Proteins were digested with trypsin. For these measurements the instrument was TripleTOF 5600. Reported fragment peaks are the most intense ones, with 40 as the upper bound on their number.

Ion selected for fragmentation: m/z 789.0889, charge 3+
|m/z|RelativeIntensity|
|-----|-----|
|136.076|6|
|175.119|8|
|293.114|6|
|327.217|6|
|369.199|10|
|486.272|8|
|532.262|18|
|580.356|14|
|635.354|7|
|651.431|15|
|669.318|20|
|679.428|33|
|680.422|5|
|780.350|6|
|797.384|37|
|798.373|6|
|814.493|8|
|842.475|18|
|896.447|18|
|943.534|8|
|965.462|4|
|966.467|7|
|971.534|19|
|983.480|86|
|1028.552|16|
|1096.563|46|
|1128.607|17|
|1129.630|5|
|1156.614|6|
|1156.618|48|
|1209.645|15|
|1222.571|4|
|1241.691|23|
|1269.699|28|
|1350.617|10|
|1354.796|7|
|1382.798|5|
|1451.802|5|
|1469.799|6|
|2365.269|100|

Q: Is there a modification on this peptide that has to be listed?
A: No modifications to list.

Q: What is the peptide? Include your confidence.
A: GLRPGVVYEGQLISVQHYGHR, 0.99

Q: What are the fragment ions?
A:
imm Y	136.076
y1+	175.119
internal-YE	293.114
b3+	327.217
y3+	369.199
b9++	486.272
y4+	532.262
b6+	580.356
b12++	635.354
a7+	651.431
y5+	669.318
b7+	679.428
y6-NH3+	780.350
y6+	797.384
a8+	814.493
b8+	842.475
y7+	896.447
a9+	943.534
y8-H2O+	965.462
y8-NH3+	966.467
b9+	971.534
y8+	983.480
b10+	1028.552
y9+	1096.563
b11+	1156.614
y10+	1209.645
b12+	1269.699
b13+	1382.798
b14-H2O+	1451.802
b14+	1469.799

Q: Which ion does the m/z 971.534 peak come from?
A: m/z 971.534 is identified as b9+, representing the first 9 residues (GLRPGVVYE), charge 1+.

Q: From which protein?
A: Fibronectin (FN1, A0A8D1VDG8), residues 671 to 691 (not unique: other genes encoding it, 9).

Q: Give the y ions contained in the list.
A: y1, y3, y4, y5, y6, y7, y8, y9 and y10.

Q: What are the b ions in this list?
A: b3, b6, b7, b8, b9, b10, b11, b12, b13 and b14.